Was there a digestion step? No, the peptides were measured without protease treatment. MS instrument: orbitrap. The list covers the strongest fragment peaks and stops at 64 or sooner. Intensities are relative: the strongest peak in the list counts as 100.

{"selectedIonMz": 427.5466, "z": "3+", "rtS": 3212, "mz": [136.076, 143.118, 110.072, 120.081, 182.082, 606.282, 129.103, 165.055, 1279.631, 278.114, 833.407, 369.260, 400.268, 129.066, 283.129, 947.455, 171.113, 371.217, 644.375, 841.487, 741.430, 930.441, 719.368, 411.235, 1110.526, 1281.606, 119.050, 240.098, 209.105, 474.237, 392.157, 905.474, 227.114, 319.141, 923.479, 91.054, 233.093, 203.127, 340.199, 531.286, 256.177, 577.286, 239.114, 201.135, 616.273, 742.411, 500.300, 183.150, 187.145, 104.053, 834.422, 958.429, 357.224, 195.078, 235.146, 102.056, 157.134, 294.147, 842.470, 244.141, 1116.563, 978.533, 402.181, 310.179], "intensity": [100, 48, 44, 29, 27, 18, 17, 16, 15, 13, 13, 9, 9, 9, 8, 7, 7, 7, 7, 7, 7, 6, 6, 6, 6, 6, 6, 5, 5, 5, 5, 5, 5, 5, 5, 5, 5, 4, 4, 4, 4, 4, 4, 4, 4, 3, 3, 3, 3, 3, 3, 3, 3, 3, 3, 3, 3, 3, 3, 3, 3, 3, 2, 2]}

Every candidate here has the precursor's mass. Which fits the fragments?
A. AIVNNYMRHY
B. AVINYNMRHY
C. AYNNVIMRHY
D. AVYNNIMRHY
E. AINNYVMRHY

D, namely AVYNNIMRHY. The counts of b and y ions that match are 3 for A, 5 for B, 4 for C, 8 for D and 3 for E.

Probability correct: 0.99
Interpreted peaks: immonium M (104.053); immonium H (110.072); immonium Y (136.076); a2 (143.118); b2 (171.113); y1 (182.082); YN internal (278.114); y2 (319.141); YNN internal (392.157); y4 (606.282); y5 (719.368); y6 (833.407); y7 (947.455); y8 (1110.526)